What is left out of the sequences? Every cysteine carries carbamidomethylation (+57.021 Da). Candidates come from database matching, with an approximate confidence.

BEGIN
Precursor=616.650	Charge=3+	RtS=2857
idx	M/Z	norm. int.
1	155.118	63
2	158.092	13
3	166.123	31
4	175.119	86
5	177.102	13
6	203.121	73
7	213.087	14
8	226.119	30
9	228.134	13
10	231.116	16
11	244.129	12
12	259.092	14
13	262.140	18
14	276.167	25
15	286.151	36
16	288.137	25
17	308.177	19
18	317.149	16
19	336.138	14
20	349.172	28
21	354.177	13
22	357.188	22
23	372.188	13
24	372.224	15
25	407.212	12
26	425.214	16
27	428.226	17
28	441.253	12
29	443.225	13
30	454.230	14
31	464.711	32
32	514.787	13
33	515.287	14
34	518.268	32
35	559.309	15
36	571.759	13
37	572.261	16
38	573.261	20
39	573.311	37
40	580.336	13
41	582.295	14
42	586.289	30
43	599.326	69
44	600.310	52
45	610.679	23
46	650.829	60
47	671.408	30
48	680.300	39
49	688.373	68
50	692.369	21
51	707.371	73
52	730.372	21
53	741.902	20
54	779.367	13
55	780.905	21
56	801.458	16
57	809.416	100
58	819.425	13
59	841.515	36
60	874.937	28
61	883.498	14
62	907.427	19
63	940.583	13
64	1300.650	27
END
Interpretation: VMGFIGGTSDRPAPISDK
ID confidence: very strong
Modifications: none
Monoisotopic mass: 1846.9247 Da
Bond coverage: 9 of 17
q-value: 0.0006
From protein: Transcription termination/antitermination protein NusG (nusG, P0AFG1)
Precursor neutral mass: 1846.928 Da
Peak identities: 262.140 (y2 +DK), 349.172 (y3 +S), 559.309 (y5 +PI), 883.498 (y8 +RPA), 1300.650 (y13), 650.829 (y13++), 707.371 (y14++ +I), 780.905 (y15++ +F), 809.416 (y16++ +G), 874.937 (y17++ +M), 231.116 (b2 +VM), 288.137 (b3 +G), 244.129 (y2-H2O), 203.121 (a2), 228.134 (int(IGG)), 336.138 (int(MGF))

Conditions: The material is from Escherichia coli. Sample conditions: run type: fraction series; strain: K12; material: affinity pull-down eluate from cell lysate; genotype: SPA-tagged yacL; treatment: anti-FLAG pull-down, bait YacL; extract: sulfo-SDA crosslinked tryptic peptides, peptide size exclusion fraction; fraction: SEC fraction 09. Protease for the digest: trypsin. Spectrometer: Orbitrap Fusion Lumos.